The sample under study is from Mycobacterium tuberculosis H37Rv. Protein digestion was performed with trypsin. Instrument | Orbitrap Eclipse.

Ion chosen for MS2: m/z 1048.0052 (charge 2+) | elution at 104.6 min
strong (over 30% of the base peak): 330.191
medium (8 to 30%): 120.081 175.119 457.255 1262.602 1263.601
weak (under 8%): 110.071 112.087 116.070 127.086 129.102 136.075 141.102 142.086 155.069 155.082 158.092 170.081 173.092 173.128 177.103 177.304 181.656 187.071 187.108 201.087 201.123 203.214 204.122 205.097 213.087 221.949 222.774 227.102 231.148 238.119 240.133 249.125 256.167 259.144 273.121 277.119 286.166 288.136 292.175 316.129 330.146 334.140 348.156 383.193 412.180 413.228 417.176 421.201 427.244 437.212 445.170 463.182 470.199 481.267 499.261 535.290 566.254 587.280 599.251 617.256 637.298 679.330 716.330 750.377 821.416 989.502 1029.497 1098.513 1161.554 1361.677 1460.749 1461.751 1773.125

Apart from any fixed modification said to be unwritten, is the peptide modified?
No modification to report.

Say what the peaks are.
y1 175.12
y3 437.21
y4 566.25
y5 637.30
y6 750.38
y7 821.42
y9 989.50
y11 1161.55
y12 1262.60
y13 1361.68
y14 1460.75
b2 187.07
b3 334.14
b4 463.18
y1-NH3 158.09
y2-NH3 273.12
y10-NH3 1029.50
b3-H2O 316.13
b4-H2O 445.17
b6-H2O 617.26
b7-H2O 716.33
int(PAA) 240.13
int(AAL) 256.17
int(FEA-H2O) 330.15
int(FEA) 348.16
immonium R-NH3 112.09
immonium F 120.08
y12 iso1 1263.60
y14 iso1 1461.75

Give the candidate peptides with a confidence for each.
EGFEATVVTDGPAALAEFDR
Chance of being right: 99%
Not ruled out: n/a

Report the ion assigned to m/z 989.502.
m/z 989.502 is identified as y9, representing the last 9 residues (PAALAEFDR), charge 1+.

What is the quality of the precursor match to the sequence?
A theoretical m/z of 1048.0026 puts the error at +2.5 ppm.

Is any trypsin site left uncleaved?
There are none.